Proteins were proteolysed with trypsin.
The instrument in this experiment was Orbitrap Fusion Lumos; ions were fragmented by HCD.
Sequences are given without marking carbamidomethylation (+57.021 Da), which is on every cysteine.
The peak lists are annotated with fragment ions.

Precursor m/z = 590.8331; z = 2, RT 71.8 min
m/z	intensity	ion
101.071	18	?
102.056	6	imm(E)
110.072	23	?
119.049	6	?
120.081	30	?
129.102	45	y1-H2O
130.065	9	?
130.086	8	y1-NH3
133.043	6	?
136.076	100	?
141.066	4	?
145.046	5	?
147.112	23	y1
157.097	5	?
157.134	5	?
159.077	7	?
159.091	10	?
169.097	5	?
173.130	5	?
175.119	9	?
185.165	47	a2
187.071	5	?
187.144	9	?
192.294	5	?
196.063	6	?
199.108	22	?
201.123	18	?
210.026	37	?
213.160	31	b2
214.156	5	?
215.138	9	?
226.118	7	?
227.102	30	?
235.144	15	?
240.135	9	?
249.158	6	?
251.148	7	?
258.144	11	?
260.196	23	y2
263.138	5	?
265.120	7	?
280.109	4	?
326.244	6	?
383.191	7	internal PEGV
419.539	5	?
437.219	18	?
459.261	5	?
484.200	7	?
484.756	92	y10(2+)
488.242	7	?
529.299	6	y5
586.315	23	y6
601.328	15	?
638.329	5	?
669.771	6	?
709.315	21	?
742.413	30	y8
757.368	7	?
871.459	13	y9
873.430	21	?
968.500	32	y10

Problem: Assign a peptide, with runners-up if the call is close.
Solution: VLPEGVGPGDIK [almost certain]